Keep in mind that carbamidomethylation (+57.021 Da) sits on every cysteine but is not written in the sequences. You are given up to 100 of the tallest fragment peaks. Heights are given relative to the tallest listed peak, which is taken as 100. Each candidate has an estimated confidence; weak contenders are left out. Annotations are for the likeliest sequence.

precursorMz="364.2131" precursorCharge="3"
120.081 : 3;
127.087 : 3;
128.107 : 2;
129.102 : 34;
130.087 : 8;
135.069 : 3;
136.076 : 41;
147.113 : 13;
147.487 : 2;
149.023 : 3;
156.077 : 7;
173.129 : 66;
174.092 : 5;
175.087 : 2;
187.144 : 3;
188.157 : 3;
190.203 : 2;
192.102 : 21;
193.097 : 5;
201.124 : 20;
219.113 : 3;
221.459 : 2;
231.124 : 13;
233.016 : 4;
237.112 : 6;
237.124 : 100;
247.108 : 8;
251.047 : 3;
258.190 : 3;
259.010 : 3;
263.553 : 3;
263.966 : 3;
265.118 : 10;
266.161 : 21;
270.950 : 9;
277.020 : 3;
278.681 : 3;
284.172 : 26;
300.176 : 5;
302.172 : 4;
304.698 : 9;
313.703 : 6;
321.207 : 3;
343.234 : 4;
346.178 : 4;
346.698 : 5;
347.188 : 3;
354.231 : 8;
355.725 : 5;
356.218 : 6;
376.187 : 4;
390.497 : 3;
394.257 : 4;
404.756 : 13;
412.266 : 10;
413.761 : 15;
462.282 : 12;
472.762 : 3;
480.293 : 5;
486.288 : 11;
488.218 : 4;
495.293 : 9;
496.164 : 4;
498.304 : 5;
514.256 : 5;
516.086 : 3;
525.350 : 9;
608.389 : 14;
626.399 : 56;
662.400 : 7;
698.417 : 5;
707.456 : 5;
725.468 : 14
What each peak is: 147.113 is y1 | 284.172 is y2 | 412.266 is y3 | 525.350 is y4 | 626.399 is y5 | 313.703 is y5^2+ | 725.468 is y6 | 413.761 is y7^2+ | 495.293 is y8^2+ | 265.118 is b2 | 472.762 is b8^2+ | 129.102 is y1-18 | 130.087 is y1-17 | 266.161 is y2-18 | 394.257 is y3-18 | 608.389 is y5-18 | 304.698 is y5-18^2+ | 707.456 is y6-18 | 354.231 is y6-18^2+ | 404.756 is y7-18^2+ | 486.288 is y8-18^2+ | 247.108 is b2-18 | 237.124 is a2 | 173.129 is internal TV-28 | 201.124 is internal TV | 302.172 is internal TVT | 343.234 is internal TLK | 480.293 is internal TLKH | 136.076 is immonium Y
Peptide: TYTVTLKHK [99%]
Mods: none | Calculated mass: 1089.6182 Da | Share of listed intensity explained: 73%

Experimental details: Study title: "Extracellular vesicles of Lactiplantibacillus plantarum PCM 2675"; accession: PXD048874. Experimental condition: organism: Lactiplantibacillus plantarum; strain: PCM 2675; material: extracellular vesicles; medium: MRS agar. The digest was prepared with trypsin. Note that the instrument was Q Exactive HF.